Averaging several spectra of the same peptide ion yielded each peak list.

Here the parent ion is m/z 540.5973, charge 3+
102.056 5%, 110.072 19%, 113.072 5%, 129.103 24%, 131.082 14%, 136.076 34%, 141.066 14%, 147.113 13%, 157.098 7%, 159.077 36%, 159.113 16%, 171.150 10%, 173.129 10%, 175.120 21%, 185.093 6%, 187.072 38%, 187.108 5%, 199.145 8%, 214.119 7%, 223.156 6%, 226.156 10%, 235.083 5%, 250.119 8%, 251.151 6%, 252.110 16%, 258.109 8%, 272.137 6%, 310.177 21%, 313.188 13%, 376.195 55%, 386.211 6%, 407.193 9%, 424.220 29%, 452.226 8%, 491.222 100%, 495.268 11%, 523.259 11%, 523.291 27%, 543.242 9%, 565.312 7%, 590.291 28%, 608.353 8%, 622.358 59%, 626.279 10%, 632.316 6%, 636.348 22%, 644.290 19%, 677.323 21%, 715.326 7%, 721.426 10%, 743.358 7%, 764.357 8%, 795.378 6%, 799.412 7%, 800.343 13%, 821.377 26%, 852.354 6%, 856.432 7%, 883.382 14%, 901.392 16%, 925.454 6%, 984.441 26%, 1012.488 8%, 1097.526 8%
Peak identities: 175.120 [y1 +R], 376.195 [y3 +SN], 491.222 [y4 +D], 590.291 [y5 +V], 677.323 [y6 +S], 764.357 [y7 +S], 821.377 [y8 +G], 984.441 [y9 +Y], 1097.526 [y10 +I], 159.077 [b2 +AS], 523.259 [b5 +INH], 636.348 [b6 +I], 799.412 [b7 +Y], 856.432 [b8 +G], 272.137 [y2-17], 141.066 [b2-18], 925.454 [b9-18], 1012.488 [b10-18], 131.082 [a2], 495.268 [a5], 608.353 [a6], 159.113 [int. SV-28], 187.108 [int. SV], 223.156 [int. HI-28], 251.151 [int. HI], 252.110 [int. NH], 452.226 [int. SINH], 110.072 [immonium H], 136.076 [immonium Y]
Match: ASINHIYGSSVDSNR - 99%
Calculated monoisotopic mass: 1618.7699 Da
Explained intensity: 55%
Bonds covered: 10 of 14

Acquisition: The sample comes from Escherichia coli. Fragmentation by HCD.